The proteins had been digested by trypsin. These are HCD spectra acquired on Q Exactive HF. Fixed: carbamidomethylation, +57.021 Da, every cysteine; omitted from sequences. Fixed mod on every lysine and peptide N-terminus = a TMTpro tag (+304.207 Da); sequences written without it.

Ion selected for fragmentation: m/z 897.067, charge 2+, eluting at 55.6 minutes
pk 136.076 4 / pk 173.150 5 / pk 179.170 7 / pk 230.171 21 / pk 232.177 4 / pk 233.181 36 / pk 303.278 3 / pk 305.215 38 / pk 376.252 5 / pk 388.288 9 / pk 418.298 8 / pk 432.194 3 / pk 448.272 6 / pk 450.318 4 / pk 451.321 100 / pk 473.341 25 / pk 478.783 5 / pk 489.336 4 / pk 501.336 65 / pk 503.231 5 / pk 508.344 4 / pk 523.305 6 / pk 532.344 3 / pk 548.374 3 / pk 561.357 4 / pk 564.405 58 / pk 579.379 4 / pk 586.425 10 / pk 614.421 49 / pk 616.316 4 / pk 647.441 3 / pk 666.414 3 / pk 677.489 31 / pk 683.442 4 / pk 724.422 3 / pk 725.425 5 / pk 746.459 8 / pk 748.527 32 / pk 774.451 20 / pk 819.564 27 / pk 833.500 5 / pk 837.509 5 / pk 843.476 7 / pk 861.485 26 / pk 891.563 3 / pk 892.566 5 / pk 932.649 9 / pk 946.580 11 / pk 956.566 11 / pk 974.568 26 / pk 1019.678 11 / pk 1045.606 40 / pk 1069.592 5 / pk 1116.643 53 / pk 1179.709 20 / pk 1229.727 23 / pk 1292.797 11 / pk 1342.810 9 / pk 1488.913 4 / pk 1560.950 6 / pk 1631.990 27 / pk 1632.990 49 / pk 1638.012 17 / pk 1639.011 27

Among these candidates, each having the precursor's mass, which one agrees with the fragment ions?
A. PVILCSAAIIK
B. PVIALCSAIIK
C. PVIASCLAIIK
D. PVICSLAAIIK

The answer is PVICSLAAIIK, option D.

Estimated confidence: 99%
Ions assigned: 305.215 is intact tag | 432.194 is int CSLA | 451.321 is y1 | 473.341 is a2 | 501.336 is b2 | 564.405 is y2 | 586.425 is a3 | 614.421 is b3 | 677.489 is y3 | 746.459 is a4 | 748.527 is y4 | 774.451 is b4 | 819.564 is y5 | 843.476 is b5-H2O | 861.485 is b5 | 932.649 is y6 | 956.566 is b6-H2O | 974.568 is b6 | 1019.678 is y7 | 1045.606 is b7 | 1116.643 is b8 | 1179.709 is y8 | 1229.727 is b9 | 1292.797 is y9 | 1342.810 is b10